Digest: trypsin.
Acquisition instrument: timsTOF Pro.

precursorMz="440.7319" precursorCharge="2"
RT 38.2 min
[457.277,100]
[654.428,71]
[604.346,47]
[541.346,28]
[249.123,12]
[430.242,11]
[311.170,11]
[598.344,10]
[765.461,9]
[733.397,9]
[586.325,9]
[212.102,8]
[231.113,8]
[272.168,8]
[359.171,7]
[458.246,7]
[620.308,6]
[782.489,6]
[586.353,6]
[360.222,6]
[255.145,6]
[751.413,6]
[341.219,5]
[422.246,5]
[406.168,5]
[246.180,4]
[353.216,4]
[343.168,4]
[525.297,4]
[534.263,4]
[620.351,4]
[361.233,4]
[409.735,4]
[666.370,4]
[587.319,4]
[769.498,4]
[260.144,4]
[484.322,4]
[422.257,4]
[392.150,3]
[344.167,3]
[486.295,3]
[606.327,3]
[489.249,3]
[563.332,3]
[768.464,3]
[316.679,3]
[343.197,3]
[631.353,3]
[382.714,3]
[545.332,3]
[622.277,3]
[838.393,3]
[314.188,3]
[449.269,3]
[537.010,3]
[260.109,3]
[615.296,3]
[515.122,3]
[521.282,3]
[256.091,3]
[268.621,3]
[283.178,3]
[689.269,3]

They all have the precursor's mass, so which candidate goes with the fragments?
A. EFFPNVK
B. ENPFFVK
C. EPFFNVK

Result: A, EFFPNVK.

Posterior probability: 99%
Ion assignments: 246.180 -> y2, 360.222 -> y3, 457.277 -> y4, 604.346 -> y5, 751.413 -> y6, 343.197 -> y3-NH3, 587.319 -> y5-NH3, 249.123 -> a2, 311.170 -> internal PNV, 359.171 -> internal FPN